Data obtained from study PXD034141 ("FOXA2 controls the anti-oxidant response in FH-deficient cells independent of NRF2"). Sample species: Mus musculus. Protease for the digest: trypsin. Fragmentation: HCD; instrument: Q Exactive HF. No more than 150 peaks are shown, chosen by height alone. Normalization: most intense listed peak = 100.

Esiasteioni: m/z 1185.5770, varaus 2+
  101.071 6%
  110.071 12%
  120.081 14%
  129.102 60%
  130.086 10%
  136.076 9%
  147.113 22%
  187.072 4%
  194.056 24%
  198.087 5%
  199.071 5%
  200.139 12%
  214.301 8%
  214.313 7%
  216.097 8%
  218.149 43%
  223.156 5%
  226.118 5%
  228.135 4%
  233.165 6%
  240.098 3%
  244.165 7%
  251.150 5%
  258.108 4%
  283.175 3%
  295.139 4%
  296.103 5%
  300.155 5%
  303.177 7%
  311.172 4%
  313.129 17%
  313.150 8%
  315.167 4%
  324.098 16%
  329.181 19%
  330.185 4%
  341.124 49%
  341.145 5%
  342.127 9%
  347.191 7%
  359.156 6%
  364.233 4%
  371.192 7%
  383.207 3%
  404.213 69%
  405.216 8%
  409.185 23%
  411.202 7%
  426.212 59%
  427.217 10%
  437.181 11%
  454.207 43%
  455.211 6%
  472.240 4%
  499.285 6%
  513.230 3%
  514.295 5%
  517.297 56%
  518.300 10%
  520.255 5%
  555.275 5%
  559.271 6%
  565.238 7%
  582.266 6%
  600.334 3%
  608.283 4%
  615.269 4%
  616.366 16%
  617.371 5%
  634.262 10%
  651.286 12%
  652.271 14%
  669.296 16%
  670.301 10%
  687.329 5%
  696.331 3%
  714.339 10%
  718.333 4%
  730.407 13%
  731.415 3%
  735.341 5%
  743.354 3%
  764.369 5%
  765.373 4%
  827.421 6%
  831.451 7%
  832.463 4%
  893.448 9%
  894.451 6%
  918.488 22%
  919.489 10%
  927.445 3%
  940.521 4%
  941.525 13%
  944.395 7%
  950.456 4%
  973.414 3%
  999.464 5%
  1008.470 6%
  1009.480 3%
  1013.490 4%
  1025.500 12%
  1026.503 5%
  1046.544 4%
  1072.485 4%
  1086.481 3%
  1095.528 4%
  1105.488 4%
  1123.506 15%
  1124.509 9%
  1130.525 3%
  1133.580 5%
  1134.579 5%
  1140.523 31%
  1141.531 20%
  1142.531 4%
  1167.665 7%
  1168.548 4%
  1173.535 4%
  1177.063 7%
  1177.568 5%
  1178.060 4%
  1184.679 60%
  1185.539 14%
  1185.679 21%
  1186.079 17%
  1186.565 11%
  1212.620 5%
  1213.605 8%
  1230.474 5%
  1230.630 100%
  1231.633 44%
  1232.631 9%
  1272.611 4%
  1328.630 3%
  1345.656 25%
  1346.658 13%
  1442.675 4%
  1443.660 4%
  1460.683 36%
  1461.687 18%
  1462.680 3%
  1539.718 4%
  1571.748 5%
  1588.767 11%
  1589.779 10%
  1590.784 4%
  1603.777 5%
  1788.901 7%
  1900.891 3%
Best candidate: unknown